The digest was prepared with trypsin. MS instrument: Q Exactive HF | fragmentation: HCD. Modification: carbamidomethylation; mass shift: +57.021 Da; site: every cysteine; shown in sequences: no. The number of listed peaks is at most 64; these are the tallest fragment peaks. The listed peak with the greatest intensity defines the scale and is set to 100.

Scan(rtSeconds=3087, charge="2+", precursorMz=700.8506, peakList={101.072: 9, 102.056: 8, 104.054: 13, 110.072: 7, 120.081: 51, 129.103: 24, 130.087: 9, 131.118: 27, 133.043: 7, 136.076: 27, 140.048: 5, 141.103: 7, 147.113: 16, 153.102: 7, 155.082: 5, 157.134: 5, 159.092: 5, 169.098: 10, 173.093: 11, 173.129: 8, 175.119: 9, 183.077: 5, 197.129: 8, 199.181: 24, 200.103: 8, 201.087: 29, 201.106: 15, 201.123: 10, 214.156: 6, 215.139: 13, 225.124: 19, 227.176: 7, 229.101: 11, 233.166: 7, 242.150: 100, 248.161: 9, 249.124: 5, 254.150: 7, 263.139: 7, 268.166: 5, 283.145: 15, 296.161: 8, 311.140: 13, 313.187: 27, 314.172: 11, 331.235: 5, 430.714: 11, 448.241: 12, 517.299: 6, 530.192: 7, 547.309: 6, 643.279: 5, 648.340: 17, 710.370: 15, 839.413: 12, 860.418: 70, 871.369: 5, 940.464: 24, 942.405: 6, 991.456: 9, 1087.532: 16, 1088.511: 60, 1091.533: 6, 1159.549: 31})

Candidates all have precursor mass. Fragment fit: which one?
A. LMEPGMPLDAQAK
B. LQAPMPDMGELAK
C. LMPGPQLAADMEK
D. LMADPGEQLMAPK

B, that is, LQAPMPDMGELAK. Matches (b and y ions) = 1 for A, 11 for B, 1 for C and 1 for D.

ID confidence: high, 99%
Explained peaks:
| m/z | ion |
|---|---|
| 101.072 | Imm-Q |
| 102.056 | Imm-E |
| 104.054 | Imm-M |
| 129.103 | y1-H2O |
| 130.087 | y1-NH3 |
| 141.103 | int(AP-CO) |
| 147.113 | y1 |
| 169.098 | int(AP) |
| 200.103 | int(QA) |
| 201.106 | int(PM-CO) |
| 201.123 | y2-NH3 |
| 214.156 | a2 |
| 225.124 | b2-NH3 |
| 229.101 | int(PM) |
| 242.150 | b2 |
| 296.161 | b3-NH3 |
| 313.187 | b3 |
| 314.172 | int(ELA) |
| 331.235 | y3 |
| 430.714 | y8^2 |
| 517.299 | y5 |
| 530.192 | int(PDMGE) |
| 643.279 | int(PDMGEL) |
| 648.340 | y6 |
| 860.418 | y8 |
| 991.456 | y9 |
| 1088.511 | y10 |
| 1159.549 | y11 |